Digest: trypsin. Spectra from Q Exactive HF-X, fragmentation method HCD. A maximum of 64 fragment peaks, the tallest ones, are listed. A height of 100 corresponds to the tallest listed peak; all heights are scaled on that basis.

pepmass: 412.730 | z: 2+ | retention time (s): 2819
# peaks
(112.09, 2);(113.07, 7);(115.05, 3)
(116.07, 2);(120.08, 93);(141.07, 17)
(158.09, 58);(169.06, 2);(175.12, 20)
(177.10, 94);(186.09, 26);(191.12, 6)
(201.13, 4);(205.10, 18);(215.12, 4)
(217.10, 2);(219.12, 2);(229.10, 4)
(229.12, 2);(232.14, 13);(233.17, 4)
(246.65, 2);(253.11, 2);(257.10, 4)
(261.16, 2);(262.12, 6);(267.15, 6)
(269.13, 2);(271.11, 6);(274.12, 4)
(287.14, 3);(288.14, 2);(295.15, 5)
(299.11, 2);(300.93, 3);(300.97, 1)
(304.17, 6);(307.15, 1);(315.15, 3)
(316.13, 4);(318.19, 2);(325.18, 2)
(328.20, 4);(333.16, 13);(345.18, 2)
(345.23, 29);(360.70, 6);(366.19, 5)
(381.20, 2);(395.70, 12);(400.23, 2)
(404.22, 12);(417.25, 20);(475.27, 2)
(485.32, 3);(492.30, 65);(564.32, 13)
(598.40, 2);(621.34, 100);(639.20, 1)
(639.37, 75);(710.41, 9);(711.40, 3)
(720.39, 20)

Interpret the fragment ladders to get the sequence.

The precursor is at m/z 412.730, its charge is 2+, and its neutral mass is 823.445 Da.

y series from the C-terminal end, starting value H2O + H+ (19.018):
y1 175.12: +156.10 = R
y2 232.14: +57.02 = G
y3 345.23: +113.09 = L/I
y4 492.30: +147.07 = F
y5 639.37: +147.07 = F
y6 710.41: +71.04 = A
Spacing between the final y ion and MH+: 114.04 = N

The b ladder begins at 1.007 (a proton) and is read from the N-terminus:
b2 186.09: +185.08 = a gap that fits A + N, or G + Q (order open)
b3 333.16: +147.07 = F

Peptide: NAFFLGR | calculated mass: 823.434 Da. Note that the steps do not separate L from I.

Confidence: secure
Fragment annotation:
175.12 y1+
232.14 y2+
345.23 y3+
492.30 y4+
246.65 y4++
639.37 y5+
710.41 y6+
186.09 b2+
333.16 b3+
215.12 y2-NH3+
328.20 y3-NH3+
475.27 y4-NH3+
169.06 b2-NH3+
315.15 b3-H2O+
316.13 b3-NH3+
158.09 a2+
404.22 parent-NH3++
191.12 internal AF-CO
219.12 internal AF
233.17 internal FL-CO
261.16 internal FL
267.15 internal FF-CO
295.15 internal FF
318.19 internal FLG
366.19 internal AFF
112.09 imm R-NH3
120.08 imm F
Probably mixed in: GFGFIER, charge 2, m/z 413.22; its peaks: b2+ 205.10, b3+ 262.12, y2+ 304.17, y3+ 417.25, y4+ 564.32, y5+ 621.34